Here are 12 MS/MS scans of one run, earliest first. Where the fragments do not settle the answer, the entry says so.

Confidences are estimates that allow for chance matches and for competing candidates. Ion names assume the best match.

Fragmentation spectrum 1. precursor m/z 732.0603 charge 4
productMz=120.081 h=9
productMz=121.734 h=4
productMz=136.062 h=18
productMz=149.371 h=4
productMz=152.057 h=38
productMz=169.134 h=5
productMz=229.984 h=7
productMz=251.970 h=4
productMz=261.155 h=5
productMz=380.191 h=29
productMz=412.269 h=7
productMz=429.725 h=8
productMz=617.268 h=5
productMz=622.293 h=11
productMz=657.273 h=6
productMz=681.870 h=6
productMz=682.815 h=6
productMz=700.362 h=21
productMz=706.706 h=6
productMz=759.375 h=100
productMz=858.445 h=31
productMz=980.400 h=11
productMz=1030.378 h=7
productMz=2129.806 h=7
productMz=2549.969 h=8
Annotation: nothing assigned
Best hit: no confident match

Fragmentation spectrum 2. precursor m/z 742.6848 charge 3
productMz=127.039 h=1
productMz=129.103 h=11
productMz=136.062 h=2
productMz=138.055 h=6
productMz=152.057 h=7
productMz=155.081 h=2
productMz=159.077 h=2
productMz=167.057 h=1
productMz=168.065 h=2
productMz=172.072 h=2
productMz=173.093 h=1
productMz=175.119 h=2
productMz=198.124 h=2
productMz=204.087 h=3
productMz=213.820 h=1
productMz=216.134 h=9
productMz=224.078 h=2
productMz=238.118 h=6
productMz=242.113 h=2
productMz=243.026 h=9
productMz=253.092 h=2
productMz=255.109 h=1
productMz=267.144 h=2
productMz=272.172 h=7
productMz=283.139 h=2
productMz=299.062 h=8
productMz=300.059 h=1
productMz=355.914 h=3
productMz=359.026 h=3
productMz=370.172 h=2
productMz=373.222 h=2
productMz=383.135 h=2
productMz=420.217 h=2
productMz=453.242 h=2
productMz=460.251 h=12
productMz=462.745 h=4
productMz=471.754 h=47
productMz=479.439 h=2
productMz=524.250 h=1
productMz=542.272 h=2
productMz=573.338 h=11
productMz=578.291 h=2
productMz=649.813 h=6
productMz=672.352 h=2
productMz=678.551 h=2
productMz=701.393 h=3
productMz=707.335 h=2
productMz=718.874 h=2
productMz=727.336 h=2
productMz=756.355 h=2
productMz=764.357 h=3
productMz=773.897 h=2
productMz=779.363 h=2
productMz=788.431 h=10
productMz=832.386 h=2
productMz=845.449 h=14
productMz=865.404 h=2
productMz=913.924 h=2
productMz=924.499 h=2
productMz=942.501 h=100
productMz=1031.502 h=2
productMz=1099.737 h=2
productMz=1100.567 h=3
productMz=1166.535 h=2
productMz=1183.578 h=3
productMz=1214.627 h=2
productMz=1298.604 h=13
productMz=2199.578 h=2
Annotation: 175.119 is y1 | 272.172 is y2 | 373.222 is y3 | 460.251 is y4 | 573.338 is y5 | 701.393 is y6 | 788.431 is y7 | 845.449 is y8 | 942.501 is y9 | 471.754 is y9++ | 1100.567 is y11 | 1214.627 is y12 | 216.134 is b2 | 383.135 is b3 | 924.499 is y9-H2O | 462.745 is y9-H2O++ | 542.272 is y11-NH3++ | 198.124 is b2-H2O | 453.242 is b5-H3PO4 | 155.081 is PG internal | 159.077 is AS internal | 172.072 is NG internal | 242.113 is PGS internal | 370.172 is NGTP internal
Best hit: SKS(ph)PASTSSVNGTPGSQLSTPR, probability 0.85
Modified residues: phosphorylation on S3

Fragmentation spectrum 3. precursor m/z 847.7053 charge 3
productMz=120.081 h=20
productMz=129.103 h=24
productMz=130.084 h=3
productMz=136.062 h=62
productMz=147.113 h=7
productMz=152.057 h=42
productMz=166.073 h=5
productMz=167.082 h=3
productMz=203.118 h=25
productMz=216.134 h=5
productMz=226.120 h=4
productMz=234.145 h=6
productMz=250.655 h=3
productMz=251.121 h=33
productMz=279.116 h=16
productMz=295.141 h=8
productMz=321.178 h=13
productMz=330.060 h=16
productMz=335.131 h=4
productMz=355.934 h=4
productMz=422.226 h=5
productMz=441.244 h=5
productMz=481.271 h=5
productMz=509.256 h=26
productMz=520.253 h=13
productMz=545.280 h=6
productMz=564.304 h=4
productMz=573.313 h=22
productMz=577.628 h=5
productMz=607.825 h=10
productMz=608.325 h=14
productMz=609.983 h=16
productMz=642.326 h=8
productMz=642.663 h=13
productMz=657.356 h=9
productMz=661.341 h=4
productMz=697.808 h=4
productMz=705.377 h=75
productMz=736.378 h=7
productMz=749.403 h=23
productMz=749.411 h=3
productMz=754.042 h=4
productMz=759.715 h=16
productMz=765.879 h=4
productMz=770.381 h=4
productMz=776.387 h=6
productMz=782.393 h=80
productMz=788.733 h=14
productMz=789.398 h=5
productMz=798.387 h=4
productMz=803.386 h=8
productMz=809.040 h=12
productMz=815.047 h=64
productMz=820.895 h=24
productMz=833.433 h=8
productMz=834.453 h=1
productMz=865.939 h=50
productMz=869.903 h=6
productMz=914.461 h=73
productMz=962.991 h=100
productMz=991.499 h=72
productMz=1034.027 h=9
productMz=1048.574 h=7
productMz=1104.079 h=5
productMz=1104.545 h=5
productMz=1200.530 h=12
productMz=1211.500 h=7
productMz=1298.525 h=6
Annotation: 147.113 is y1 | 234.145 is y2 | 321.178 is y3 | 422.226 is y4 | 509.256 is y5 | 608.325 is y6 | 705.377 is y7 | 833.433 is y8 | 481.271 is y9++ | 1048.574 is y10 | 573.313 is y11++ | 798.387 is y15++ | 279.116 is b2 | 129.103 is y1-H2O | 130.084 is y1-NH3 | 216.134 is y2-H2O | 564.304 is y11-H2O++ | 607.825 is y12-H3PO4++ | 657.356 is y13-H3PO4++ | 749.403 is y15-H3PO4++ | 1211.500 is b10-H2O | 1298.525 is b11-H3PO4 | 251.121 is a2 | 815.047 is precursor-H3PO4+++ | 441.244 is PSKQ internal | 120.081 is imm(F)
Best hit: FMEQSRS(ph)PSVS(ph)PSKQPVSTSSK, probability 0.60 or FMEQS(ph)RSPSVS(ph)PSKQPVSTSSK, probability 0.30
These differ only in where the modification sits.

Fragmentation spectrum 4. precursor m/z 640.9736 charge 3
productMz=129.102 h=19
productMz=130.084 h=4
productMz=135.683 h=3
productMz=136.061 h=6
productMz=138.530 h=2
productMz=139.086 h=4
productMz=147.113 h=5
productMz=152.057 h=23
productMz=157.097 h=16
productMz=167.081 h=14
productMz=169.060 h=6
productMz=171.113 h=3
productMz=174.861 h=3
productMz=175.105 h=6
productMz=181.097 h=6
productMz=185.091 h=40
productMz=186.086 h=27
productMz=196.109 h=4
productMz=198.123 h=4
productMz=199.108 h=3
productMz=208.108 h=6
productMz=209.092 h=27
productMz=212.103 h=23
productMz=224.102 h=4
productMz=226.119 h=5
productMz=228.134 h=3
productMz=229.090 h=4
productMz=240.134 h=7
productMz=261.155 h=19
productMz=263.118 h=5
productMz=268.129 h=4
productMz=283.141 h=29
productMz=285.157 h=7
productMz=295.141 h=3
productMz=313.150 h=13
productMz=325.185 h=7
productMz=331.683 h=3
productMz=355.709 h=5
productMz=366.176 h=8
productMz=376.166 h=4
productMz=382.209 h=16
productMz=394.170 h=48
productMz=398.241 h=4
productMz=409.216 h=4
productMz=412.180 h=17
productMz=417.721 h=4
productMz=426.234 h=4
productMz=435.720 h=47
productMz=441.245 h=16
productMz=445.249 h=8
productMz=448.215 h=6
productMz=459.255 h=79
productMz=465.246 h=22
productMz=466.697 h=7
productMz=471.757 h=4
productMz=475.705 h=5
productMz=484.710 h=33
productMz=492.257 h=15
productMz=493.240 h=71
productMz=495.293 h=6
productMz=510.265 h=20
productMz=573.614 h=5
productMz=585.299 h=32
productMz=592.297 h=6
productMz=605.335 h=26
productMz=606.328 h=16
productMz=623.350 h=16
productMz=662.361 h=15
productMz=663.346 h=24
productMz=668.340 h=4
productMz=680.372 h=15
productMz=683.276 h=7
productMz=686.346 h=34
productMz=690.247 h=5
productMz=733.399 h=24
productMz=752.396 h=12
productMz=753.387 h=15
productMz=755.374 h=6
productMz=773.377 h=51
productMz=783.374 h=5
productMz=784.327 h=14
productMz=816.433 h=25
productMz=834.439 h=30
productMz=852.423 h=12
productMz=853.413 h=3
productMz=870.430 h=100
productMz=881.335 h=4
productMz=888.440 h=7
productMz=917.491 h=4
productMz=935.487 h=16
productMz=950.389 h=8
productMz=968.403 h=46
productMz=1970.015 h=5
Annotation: 147.113 is y1 | 261.155 is y2 | 459.255 is y4 | 683.276 is y6 | 784.327 is y7 | 968.403 is y9 | 484.710 is y9++ | 226.119 is b2 | 283.141 is b3 | 510.265 is b5 | 623.350 is b6 | 680.372 is b7 | 129.102 is y1-H2O | 130.084 is y1-NH3 | 441.245 is y4-H2O | 585.299 is y6-H3PO4 | 686.346 is y7-H3PO4 | 773.377 is y8-H3PO4 | 870.430 is y9-H3PO4 | 950.389 is y9-H2O | 435.720 is y9-H3PO4++ | 475.705 is y9-H2O++ | 208.108 is b2-H2O | 209.092 is b2-NH3 | 394.170 is b4-NH3 | 492.257 is b5-H2O | 493.240 is b5-NH3 | 605.335 is b6-H2O | 606.328 is b6-NH3 | 662.361 is b7-H2O | 663.346 is b7-NH3 | 733.399 is b8-H2O | 834.439 is b9-H2O | 935.487 is b10-H2O | 198.123 is a2 | 157.097 is PS-CO internal | 167.081 is PS-H2O internal | 171.113 is IG internal | 181.097 is TP-H2O internal | 185.091 is PS internal | 186.086 is GQ internal | 199.108 is TP internal | 228.134 is QV internal | 285.157 is GQV internal | 295.141 is PTN-H2O internal | 313.150 is PTN internal | 382.209 is PGQV internal | 398.241 is GQVI internal | 495.293 is PGQVI internal
Best hit: QPGQVIGATTPSTGS(ph)PTNK, probability 0.99
Modified residues: phosphorylation on S15

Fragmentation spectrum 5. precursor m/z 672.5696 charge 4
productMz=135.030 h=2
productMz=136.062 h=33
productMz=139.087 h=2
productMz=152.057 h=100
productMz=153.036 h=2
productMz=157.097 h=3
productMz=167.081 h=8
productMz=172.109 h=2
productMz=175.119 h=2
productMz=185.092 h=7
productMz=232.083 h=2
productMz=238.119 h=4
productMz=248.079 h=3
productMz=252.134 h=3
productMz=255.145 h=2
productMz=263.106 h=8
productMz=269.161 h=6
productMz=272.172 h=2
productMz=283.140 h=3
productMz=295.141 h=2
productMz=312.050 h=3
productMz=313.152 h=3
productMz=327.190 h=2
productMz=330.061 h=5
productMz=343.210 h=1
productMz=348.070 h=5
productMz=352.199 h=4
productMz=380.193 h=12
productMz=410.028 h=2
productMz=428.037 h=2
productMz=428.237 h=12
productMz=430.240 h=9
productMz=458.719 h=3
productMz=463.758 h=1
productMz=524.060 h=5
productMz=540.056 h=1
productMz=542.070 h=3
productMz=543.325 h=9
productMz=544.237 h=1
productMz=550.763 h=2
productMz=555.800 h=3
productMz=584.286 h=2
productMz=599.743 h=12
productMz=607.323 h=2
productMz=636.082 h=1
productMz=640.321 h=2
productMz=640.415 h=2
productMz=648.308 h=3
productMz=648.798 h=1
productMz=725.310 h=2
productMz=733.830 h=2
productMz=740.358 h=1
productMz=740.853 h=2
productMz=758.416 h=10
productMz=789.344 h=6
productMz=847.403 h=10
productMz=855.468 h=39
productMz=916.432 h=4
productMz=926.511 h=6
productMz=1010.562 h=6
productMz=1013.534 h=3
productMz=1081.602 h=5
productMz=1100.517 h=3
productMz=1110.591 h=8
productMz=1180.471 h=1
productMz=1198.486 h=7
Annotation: 175.119 is y1 | 272.172 is y2 | 343.210 is y3 | 172.109 is y3++ | 430.240 is y4 | 543.325 is y5 | 758.416 is y7 | 855.468 is y8 | 428.237 is y8++ | 926.511 is y9 | 463.758 is y9++ | 1013.534 is y10 | 1110.591 is y11 | 555.800 is y11++ | 185.092 is b2 | 1198.486 is b11 | 599.743 is b11++ | 725.310 is b14++ | 789.344 is b15++ | 255.145 is y2-NH3 | 327.190 is y6-H2O++ | 167.081 is b2-H2O | 1100.517 is b11-H3PO4 | 1180.471 is b11-H2O | 550.763 is b11-H3PO4++ | 740.358 is b15-H3PO4++ | 916.432 is b19-H3PO4++ | 157.097 is a2 | 252.134 is PPG internal | 283.140 is GQP internal | 295.141 is QPS-H2O internal | 313.152 is QPS internal | 380.193 is GQPP internal | 740.853 is b15-H3PO4++ 13C
Best hit: SPS(ph)PPTQHTGQPPGQPSAPSQLSAPR, probability 0.55 or S(ph)PSPPTQHTGQPPGQPSAPSQLSAPR, probability 0.20 or SPSPPTQHT(ph)GQPPGQPSAPSQLSAPR, probability 0.10 or SPSPPT(ph)QHTGQPPGQPSAPSQLSAPR, probability 0.05
These differ only in where the modification sits.

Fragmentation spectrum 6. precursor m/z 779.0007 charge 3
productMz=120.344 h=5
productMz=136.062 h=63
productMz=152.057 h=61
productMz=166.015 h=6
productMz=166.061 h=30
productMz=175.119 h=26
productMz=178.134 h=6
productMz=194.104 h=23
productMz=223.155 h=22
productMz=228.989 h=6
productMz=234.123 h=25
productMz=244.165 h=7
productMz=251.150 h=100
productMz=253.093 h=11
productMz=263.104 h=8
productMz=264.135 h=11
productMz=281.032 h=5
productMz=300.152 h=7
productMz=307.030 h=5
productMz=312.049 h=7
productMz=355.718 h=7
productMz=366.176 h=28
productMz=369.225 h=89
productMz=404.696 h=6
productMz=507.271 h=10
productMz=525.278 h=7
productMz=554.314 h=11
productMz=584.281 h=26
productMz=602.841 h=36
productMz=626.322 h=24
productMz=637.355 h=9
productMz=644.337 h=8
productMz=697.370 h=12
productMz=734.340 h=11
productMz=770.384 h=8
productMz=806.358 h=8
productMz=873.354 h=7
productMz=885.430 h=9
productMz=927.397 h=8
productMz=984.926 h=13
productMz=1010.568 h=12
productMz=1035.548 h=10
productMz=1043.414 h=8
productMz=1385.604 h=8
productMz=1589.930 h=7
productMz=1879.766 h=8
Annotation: 175.119 is y1 | 369.225 is y3 | 644.337 is y6 | 251.150 is b2 | 366.176 is b3 | 626.322 is b5 | 697.370 is b6 | 1879.766 is b16 | 525.278 is y5-H2O | 806.358 is y15-H3PO4++ | 223.155 is a2 | 253.093 is HD internal | 263.104 is DF internal
Best hit: LHDFLAHSSEES(ph)EETSSPPR, probability 0.30 or LHDFLAHSSEESEETSS(ph)PPR, probability 0.25 or LHDFLAHS(ph)SEESEETSSPPR, probability 0.15 or LHDFLAHSS(ph)EESEETSSPPR, probability 0.15
These differ only in where the modification sits.

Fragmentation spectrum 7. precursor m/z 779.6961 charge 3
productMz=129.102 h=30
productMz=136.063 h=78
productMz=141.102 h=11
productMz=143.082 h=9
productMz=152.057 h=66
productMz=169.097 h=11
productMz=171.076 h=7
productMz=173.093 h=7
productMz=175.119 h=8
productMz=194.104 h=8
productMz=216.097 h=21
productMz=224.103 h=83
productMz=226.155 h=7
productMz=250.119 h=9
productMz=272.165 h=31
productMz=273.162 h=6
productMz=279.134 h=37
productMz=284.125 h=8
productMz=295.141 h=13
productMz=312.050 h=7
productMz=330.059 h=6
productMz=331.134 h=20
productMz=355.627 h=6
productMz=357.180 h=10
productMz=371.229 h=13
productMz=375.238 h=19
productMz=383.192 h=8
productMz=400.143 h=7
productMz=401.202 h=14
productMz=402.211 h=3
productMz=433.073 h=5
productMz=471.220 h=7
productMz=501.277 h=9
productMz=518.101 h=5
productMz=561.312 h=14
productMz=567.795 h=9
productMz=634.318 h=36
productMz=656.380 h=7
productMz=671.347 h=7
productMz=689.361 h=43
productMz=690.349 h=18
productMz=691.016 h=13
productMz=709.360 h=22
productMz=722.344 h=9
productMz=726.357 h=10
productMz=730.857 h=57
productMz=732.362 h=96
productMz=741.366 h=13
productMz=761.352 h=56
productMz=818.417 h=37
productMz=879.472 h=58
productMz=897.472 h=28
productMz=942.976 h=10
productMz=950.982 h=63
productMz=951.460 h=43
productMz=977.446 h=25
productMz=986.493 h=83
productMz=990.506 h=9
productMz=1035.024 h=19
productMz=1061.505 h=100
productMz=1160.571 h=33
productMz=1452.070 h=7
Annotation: 175.119 is y1 | 375.238 is y3 | 561.312 is y4 | 818.417 is y6 | 1061.505 is y8 | 1160.571 is y9 | 709.360 is y11++ | 950.982 is y15++ | 986.493 is y16++ | 1035.024 is y17++ | 690.349 is y17+++ | 401.202 is y6-NH3++ | 171.076 is b2-H3PO4
Best hit: ST(ph)PAPKEEEKVNEEQWSLR, probability 0.50 or S(ph)TPAPKEEEKVNEEQWSLR, probability 0.45
These differ only in where the modification sits.

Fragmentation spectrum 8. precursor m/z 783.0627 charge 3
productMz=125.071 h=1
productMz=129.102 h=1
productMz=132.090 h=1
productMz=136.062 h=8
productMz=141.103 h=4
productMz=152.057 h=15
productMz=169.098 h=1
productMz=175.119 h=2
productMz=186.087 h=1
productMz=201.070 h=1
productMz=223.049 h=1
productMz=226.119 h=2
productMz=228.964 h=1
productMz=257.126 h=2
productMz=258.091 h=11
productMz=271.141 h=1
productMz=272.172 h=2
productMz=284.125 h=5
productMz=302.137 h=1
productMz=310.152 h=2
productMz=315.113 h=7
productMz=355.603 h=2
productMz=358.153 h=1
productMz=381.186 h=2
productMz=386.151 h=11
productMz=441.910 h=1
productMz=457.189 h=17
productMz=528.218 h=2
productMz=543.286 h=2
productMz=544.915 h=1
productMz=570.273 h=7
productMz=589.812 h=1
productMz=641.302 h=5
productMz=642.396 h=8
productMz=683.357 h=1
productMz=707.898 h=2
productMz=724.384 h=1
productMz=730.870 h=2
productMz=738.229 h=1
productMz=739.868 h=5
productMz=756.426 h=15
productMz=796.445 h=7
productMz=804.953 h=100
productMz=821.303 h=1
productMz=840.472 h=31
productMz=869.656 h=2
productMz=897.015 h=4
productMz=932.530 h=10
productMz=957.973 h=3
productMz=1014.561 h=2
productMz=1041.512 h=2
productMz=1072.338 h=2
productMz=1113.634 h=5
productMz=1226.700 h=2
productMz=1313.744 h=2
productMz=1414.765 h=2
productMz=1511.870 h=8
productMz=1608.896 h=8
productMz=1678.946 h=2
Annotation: 175.119 is y1 | 272.172 is y2 | 642.396 is y5 | 1014.561 is y8 | 1113.634 is y9 | 1226.700 is y10 | 1313.744 is y11 | 707.898 is y12++ | 756.426 is y13++ | 1608.896 is y14 | 804.953 is y14++ | 840.472 is y15++ | 897.015 is y16++ | 932.530 is y17++ | 796.445 is y14-NH3++ | 201.070 is b2-H3PO4 | 258.091 is b3-H3PO4 | 315.113 is b4-H3PO4 | 386.151 is b5-H3PO4 | 457.189 is b6-H3PO4 | 570.273 is b7-H3PO4 | 641.302 is b8-H3PO4 | 141.103 is AP-CO internal | 169.098 is AP internal | 186.087 is GGA internal | 257.126 is GGAA internal
Best hit: S(ph)MGGAAIAPPTSLVEKDKELPR, probability 0.99
Modified residues: phosphorylation on S1

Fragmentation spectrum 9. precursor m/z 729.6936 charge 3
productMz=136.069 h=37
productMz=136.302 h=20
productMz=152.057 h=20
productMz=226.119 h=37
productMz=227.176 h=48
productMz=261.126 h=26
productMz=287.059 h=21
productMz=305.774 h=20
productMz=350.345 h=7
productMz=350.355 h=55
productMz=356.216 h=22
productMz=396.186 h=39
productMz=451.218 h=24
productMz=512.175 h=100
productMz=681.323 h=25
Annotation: 287.059 is y2 | 512.175 is y5 | 227.176 is b2 | 356.216 is b3 | 226.119 is PGA internal
Best hit: IIEVAPQVATQNVNPTPGATS(ph), probability 0.35 or IIEVAPQVATQNVNPTPGAT(ph)S, probability 0.20
These differ only in where the modification sits.

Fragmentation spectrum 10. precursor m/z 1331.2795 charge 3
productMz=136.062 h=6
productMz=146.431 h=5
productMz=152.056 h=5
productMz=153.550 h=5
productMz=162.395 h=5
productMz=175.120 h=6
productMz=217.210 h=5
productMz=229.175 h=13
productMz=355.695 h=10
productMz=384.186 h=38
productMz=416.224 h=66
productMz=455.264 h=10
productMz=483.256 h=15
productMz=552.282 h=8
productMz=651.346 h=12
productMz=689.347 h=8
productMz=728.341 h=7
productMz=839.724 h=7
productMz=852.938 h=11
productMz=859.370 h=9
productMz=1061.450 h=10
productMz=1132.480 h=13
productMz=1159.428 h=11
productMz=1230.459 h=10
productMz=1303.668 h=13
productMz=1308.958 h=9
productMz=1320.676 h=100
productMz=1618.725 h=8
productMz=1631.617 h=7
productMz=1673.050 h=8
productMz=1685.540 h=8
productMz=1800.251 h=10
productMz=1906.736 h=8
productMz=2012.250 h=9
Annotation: 175.120 is y1 | 416.224 is y4 | 1159.428 is y11 | 1230.459 is y12 | 1631.617 is y16 | 1320.676 is b13 | 728.341 is y8-H3PO4 | 859.370 is y9-H3PO4 | 1061.450 is y11-H3PO4 | 1132.480 is y12-H3PO4 | 455.264 is b5-H2O | 552.282 is b11-NH3++ | 1303.668 is b13-NH3
Best hit: KSAVSPSTFNTSIPTNAVSVVSSVDSAQASDMGGES(ph)PGSR, probability 0.60

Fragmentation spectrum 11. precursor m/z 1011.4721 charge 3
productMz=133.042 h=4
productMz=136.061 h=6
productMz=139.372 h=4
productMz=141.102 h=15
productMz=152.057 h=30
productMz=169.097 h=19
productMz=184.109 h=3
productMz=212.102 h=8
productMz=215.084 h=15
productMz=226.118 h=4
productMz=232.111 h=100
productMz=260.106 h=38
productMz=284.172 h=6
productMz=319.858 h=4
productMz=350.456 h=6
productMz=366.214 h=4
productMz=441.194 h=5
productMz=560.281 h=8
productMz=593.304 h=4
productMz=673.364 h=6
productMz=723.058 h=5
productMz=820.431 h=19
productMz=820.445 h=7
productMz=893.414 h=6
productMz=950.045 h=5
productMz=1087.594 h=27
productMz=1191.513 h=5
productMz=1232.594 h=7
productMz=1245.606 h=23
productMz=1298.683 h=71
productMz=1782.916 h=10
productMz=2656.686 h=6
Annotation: 284.172 is y2 | 560.281 is y4 | 673.364 is y5 | 820.431 is y6 | 1087.594 is y9 | 1298.683 is y11 | 1782.916 is y16 | 260.106 is b2 | 133.042 is a1 | 232.111 is a2 | 141.102 is PA-CO internal | 169.097 is PA internal | 184.109 is PN-CO internal | 212.102 is PN internal | 226.118 is QP internal
Best hit: C(cam)VPAPGAGASGGTS(ph)PSATQPNPAVFIFEHK, probability 0.65 or C(cam)VPAPGAGAS(ph)GGTSPSATQPNPAVFIFEHK, probability 0.15 or C(cam)VPAPGAGASGGT(ph)SPSATQPNPAVFIFEHK, probability 0.05
These differ only in where the modification sits.

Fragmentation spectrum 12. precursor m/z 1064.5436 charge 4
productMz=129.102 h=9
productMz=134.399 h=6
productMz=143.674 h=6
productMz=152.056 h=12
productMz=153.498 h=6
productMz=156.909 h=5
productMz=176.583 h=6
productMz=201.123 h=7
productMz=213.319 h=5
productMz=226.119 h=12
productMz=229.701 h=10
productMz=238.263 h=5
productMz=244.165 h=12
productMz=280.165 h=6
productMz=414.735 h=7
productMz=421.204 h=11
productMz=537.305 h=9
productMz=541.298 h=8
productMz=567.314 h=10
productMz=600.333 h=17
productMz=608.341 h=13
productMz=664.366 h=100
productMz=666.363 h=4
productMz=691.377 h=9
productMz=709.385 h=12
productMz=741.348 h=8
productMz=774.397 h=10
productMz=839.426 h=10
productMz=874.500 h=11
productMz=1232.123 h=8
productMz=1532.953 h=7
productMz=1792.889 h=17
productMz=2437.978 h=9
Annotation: 244.165 is y2 | 567.314 is y5 | 664.366 is y6 | 874.500 is y8 | 129.102 is y1-H2O | 201.123 is a2 | 537.305 is PAPTVA internal | 541.298 is PTVAAT internal
Best hit: EVEQPRPQDSNLSLTVPAPTVAATPQLVTSSS(ph)PLPPPEPK, probability 0.25 or EVEQPRPQDSNLSLTVPAPTVAAT(ph)PQLVTSSSPLPPPEPK, probability 0.10 or EVEQPRPQDSNLSLTVPAPTVAATPQLVTSS(ph)SPLPPPEPK, probability 0.05
These differ only in where the modification sits.

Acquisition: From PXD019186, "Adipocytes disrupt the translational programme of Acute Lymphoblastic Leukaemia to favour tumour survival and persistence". The material is from Homo sapiens. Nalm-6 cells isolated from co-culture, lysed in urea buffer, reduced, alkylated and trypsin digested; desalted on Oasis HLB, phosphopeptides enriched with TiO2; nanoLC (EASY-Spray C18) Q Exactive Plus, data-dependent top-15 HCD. Recorded for this sample: strain: Nalm-6; material: leukaemia cells isolated from co-culture; health: acute lymphoblastic leukaemia; medium: RPMI 1640 with 10% FBS; extract: phosphopeptides (TiO2 enrichment). Digestion enzyme: trypsin.